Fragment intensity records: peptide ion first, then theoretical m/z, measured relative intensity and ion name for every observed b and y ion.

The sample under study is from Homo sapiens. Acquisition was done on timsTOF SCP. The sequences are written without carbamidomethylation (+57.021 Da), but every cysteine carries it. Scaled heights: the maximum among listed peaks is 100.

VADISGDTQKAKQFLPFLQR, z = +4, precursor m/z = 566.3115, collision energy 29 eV
(563.330 : 100) <y4>
(286.140 : 81) <b3>
(923.989 : 62) <b17^2>
(860.481 : 53) <y14^2>
(660.383 : 52) <y5>
(416.262 : 51) <y3>
(932.507 : 47) <y16^2>
(888.991 : 46) <y15^2>
(920.535 : 34) <y7>
(1048.594 : 31) <y8>
(850.454 : 26) <b16^2>

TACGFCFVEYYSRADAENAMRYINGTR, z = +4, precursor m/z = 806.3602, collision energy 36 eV
(560.315 : 100) <y5>
(537.213 : 86) <b5>
(698.344 : 84) <y12^2>
(276.167 : 83) <y2>
(333.123 : 70) <b3>
(390.144 : 60) <b4>
(791.376 : 57) <y14^2>
(598.304 : 48) <y10^2>
(1071.438 : 35) <b18^2>

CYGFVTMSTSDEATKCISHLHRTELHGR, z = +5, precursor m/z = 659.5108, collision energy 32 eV
(381.123 : 100) <b3>
(503.270 : 93) <y8^2>
(559.812 : 81) <y9^2>
(922.987 : 76) <y15^2>
(232.140 : 74) <y2>
(872.463 : 74) <y14^2>
(324.101 : 71) <b2>
(808.415 : 71) <y13^2>
(434.741 : 69) <y7^2>
(958.505 : 69) <y16^2>
(1047.427 : 68) <b9>
(728.307 : 67) <b6>
(728.400 : 67) <y12^2>
(919.873 : 56) <b16^2>
(528.191 : 51) <b4>
(627.260 : 50) <b5>
(369.199 : 48) <y3>
(671.858 : 46) <y11^2>
(611.326 : 44) <y5>
(482.283 : 23) <y4>